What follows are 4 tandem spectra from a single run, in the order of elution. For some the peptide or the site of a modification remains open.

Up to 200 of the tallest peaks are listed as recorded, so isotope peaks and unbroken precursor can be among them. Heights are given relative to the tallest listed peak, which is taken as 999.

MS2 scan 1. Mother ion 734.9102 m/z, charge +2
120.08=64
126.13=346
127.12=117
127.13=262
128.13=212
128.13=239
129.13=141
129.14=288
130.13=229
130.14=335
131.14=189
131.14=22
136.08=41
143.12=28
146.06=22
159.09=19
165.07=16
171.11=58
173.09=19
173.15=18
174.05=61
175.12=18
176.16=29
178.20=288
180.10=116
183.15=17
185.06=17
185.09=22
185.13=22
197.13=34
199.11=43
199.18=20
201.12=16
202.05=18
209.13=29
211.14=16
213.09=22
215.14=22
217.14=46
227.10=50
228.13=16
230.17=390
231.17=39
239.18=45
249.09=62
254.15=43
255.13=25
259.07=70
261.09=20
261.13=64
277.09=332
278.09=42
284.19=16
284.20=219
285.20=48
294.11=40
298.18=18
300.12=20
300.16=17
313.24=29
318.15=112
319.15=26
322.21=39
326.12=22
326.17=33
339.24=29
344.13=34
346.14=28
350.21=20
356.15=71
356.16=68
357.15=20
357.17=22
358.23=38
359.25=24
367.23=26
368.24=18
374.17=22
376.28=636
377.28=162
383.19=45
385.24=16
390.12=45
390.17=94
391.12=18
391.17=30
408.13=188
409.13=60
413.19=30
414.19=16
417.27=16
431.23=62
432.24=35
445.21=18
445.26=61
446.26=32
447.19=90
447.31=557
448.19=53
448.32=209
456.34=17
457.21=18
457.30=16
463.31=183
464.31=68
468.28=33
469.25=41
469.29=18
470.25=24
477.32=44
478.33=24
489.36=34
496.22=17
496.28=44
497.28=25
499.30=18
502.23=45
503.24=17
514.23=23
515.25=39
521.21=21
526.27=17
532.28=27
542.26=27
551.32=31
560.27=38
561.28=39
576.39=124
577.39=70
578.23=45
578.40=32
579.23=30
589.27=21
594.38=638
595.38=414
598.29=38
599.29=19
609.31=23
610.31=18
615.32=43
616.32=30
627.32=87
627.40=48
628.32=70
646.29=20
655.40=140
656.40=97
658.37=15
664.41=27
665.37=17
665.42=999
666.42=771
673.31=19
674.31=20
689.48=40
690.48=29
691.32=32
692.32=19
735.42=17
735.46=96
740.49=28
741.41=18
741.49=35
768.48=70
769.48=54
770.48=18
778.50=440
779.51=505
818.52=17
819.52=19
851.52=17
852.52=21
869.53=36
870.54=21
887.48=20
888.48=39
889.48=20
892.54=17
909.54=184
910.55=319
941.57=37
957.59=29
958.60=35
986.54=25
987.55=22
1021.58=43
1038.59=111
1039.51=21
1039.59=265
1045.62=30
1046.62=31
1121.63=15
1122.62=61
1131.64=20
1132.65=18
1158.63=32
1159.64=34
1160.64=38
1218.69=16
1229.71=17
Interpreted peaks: 120.08 imm(F), 126.13 reporter ion, 127.12 reporter ion, 127.13 reporter ion, 128.13 reporter ion, 128.13 reporter ion, 129.13 reporter ion, 129.14 reporter ion, 130.13 reporter ion, 130.14 reporter ion, 131.14 reporter ion, 131.14 reporter ion, 143.12 a2, 171.11 b2, 185.13 internal-IA, 230.17 cleaved tag, 231.17 cleaved tag M+1, 249.09 internal-M[+15.9949]E-CO, 259.07 internal-M[+15.9949]E-H2O, 261.09 internal-EM, 261.13 internal-LM[+15.9949], 277.09 internal-M[+15.9949]E, 278.09 internal-M[+15.9949]E M+1, 284.20 b3, 285.20 b3 M+1, 318.15 internal-GLM[+15.9949], 319.15 internal-GLM[+15.9949] M+1, 356.16 internal-EMI-H2O, 357.17 internal-EMI-H2O M+1, 359.25 y1-NH3, 367.23 b4-CH4SO, 374.17 internal-EMI, 376.28 y1, 377.28 y1 M+1, 390.12 internal-M[+15.9949]EM-H2O, 390.17 internal-LM[+15.9949]E, 391.12 internal-M[+15.9949]EM-H2O M+1, 391.17 internal-LM[+15.9949]E M+1, 408.13 internal-M[+15.9949]EM, 409.13 internal-M[+15.9949]EM M+1, 431.23 b4, 432.24 b4 M+1, 445.21 internal-EMIA, 447.19 internal-GLM[+15.9949]E, 447.31 y2, 448.19 internal-GLM[+15.9949]E M+1, 448.32 y2 M+1, 496.28 b5-CH4SO, 497.28 b5-CH4SO M+1, 521.21 internal-LM[+15.9949]EM, 532.28 a5, 542.26 b5-H2O, 560.27 b5, 594.38 y3, 595.38 y3 M+1, 627.32 b6-CH4SO, 628.32 b6-CH4SO M+1, 665.42 y4, 666.42 y4 M+1, 673.31 b6-H2O, 691.32 b6, 692.32 b6 M+1, 778.50 y5, 909.54 y6, 1038.59 y7, 1121.63 y8-CH4SO
ID: LGLM[+15.9949]EMIAFAK[+229.1629] - 99%

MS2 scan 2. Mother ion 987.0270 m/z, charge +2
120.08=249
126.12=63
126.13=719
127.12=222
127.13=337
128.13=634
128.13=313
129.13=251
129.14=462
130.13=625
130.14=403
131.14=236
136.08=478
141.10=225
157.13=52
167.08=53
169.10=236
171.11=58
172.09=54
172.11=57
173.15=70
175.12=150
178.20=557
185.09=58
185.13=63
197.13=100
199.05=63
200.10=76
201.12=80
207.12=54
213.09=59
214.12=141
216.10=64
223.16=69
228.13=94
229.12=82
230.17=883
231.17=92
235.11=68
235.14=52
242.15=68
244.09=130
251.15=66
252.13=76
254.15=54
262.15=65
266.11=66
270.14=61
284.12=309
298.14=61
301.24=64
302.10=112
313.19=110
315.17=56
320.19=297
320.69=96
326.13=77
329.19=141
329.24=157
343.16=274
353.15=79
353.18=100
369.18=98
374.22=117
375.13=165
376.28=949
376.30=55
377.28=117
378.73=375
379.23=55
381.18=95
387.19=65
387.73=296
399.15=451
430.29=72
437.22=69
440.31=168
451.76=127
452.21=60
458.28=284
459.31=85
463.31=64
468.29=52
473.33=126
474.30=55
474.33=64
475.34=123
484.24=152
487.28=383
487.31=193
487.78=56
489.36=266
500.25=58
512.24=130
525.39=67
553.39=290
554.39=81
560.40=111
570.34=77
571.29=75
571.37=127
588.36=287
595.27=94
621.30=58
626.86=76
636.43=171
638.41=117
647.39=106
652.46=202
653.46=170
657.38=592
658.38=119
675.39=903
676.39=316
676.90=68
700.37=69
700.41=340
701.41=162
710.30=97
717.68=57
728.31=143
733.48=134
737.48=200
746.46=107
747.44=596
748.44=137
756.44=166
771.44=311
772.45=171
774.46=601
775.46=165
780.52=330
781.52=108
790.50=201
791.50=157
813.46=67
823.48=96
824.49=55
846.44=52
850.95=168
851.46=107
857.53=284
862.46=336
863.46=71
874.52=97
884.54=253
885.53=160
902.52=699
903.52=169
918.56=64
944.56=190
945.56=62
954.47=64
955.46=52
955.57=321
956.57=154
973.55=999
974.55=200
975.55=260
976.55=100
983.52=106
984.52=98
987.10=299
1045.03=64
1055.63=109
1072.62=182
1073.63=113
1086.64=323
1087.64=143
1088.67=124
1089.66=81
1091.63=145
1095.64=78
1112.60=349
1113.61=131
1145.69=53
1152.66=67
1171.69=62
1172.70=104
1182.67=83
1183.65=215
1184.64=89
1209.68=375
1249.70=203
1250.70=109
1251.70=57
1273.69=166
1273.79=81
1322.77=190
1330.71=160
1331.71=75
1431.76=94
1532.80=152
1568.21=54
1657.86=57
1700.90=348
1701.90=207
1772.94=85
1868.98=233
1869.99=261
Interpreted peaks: 120.08 imm(F), 126.12 reporter ion, 126.13 reporter ion, 127.12 reporter ion, 127.13 reporter ion, 128.13 reporter ion, 128.13 reporter ion, 129.13 reporter ion, 129.14 reporter ion, 130.13 reporter ion, 130.14 reporter ion, 131.14 reporter ion, 214.12 b2, 230.17 cleaved tag, 231.17 cleaved tag M+1, 315.17 a3, 326.13 b3-NH3, 343.16 b3, 376.28 y1, 377.28 y1 M+1, 489.36 y2, 636.43 y3, 700.37 b6, 737.48 y4, 954.47 b10-CH4SO, 955.46 b10-CH4SO M+1, 1095.64 y8-CH4SO, 1152.66 y9-CH4SO, 1209.68 y10-CH4SO, 1273.69 y10, 1322.77 y11-CH4SO
ID: VNEMIIGGGM[+15.9949]AFTFLK[+229.1629] - 80% / VNEM[+15.9949]IIGGGMAFTFLK[+229.1629] - 10%
Too few site-determining ions to place the modification firmly.

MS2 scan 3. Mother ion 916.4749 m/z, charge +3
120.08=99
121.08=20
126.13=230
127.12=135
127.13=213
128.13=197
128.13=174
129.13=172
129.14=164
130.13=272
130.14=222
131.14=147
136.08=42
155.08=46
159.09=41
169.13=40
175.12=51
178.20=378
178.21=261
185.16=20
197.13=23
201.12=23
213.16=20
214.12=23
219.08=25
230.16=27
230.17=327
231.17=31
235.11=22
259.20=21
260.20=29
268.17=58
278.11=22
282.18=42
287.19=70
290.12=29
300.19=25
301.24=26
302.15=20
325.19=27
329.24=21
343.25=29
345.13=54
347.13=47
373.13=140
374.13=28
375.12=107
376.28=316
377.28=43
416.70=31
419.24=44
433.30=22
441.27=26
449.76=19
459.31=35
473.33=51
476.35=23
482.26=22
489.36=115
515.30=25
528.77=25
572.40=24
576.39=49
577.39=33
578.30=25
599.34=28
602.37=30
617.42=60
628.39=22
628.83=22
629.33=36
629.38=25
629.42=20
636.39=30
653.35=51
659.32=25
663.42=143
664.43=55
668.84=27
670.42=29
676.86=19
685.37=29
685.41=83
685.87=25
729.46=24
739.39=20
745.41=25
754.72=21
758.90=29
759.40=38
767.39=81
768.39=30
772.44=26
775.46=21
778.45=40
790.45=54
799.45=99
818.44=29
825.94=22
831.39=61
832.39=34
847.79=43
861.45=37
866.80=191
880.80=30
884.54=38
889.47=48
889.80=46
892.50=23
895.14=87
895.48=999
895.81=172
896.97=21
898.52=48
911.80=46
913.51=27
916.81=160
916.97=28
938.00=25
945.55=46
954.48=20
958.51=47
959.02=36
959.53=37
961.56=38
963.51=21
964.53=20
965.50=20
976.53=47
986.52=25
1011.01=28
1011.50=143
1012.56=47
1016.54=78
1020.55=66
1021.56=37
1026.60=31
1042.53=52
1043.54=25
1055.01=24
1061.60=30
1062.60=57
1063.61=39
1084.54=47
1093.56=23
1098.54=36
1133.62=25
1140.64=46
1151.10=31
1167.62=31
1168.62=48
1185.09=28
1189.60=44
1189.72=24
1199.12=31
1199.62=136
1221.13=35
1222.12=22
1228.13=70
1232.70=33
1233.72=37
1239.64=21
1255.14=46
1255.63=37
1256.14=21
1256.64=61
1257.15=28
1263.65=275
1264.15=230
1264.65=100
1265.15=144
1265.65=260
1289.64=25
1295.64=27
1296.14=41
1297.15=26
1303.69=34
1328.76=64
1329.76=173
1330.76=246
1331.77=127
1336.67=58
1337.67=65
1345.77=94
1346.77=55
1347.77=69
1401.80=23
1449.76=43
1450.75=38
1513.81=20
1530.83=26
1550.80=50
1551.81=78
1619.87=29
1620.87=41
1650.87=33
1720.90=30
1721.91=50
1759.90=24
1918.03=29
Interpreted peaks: 120.08 imm(F), 121.08 imm(F) M+1, 126.13 reporter ion, 127.12 reporter ion, 127.13 reporter ion, 128.13 reporter ion, 128.13 reporter ion, 129.13 reporter ion, 129.14 reporter ion, 130.13 reporter ion, 130.14 reporter ion, 131.14 reporter ion, 230.17 cleaved tag, 231.17 cleaved tag M+1, 259.20 a1, 287.19 b1, 376.28 y1, 377.28 y1 M+1, 441.27 b3, 489.36 y2, 576.39 y3, 577.39 y3 M+1, 653.35 b5-CH4SO, 663.42 y4, 664.43 y4 M+1, 668.84 y10²⁺, 767.39 y12-NH3²⁺, 831.39 b6, 832.39 b6 M+1, 895.14 parent-CH4SO³⁺, 963.51 b8-CH4SO, 1042.53 y8, 1043.54 y8 M+1, 1098.54 b9, 1133.62 b10-CH4SO, 1189.60 y9, 1336.67 y10, 1337.67 y10 M+1, 1449.76 y11, 1450.75 y11 M+1, 1550.80 y12, 1551.81 y12 M+1, 1720.90 y14, 1721.91 y14 M+1
ID: [+229.1629]-GPGM[+15.9949]ENPVAVTIFFGANDSSLK[+229.1629] + a sodium ion in place of a proton (+21.982 Da) (site open) - 70% / [+229.1629]-GP[+15.9949]GMENPVAVTIFFGANDSSLK[+229.1629] + a sodium ion in place of a proton (+21.982 Da) (site open) - 20%
Too few site-determining ions to place the modification firmly.

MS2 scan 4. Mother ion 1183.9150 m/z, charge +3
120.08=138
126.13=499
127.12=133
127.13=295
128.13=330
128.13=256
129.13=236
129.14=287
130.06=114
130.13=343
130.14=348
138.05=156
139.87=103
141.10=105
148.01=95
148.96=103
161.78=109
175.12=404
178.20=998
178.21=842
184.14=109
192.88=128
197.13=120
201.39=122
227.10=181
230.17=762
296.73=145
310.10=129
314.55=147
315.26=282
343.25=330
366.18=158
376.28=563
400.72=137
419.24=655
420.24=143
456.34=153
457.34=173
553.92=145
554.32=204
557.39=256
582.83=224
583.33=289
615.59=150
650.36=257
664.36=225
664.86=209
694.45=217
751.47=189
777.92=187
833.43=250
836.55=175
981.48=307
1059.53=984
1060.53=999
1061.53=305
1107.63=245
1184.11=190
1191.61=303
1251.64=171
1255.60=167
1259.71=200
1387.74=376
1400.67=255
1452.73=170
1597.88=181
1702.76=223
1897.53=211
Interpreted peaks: 120.08 imm(F), 126.13 reporter ion, 127.12 reporter ion, 127.13 reporter ion, 128.13 reporter ion, 128.13 reporter ion, 129.13 reporter ion, 129.14 reporter ion, 130.13 reporter ion, 130.14 reporter ion, 175.12 y1, 230.17 cleaved tag, 315.26 a1, 343.25 b1, 419.24 y3, 420.24 y3 M+1, 456.34 b2, 554.32 b9²⁺, 557.39 b3, 582.83 b10²⁺, 583.33 b10²⁺ M+1, 664.36 b11²⁺, 664.86 b11²⁺ M+1, 694.45 b4, 751.47 b5, 777.92 b13²⁺, 833.43 y6, 1059.53 y8, 1060.53 y8 M+1, 1061.53 y8 M+2, 1107.63 b9, 1400.67 y11
ID: [+229.1629]-LITHGLGGEGYLNFM[+15.9949]GNEFGHPEWLDFPR at M+1 - 98%

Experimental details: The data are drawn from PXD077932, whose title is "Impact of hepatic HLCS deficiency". The sample derives from Mus musculus. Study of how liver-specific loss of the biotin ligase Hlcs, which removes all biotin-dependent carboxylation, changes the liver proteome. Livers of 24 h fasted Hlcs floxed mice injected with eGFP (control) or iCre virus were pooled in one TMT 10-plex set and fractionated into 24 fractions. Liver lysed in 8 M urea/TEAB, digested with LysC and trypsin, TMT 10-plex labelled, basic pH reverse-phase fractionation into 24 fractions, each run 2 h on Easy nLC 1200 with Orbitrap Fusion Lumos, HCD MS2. The sample: run type: fraction series; material: liver; genotype: Hlcs floxed; time: 24 h fasted; tmt mix: eGFP-injected control and iCre-injected Hlcs liver knockout; fraction: 9. The protease here was trypsin. MS/MS on Orbitrap Fusion Lumos, fragmentation by HCD.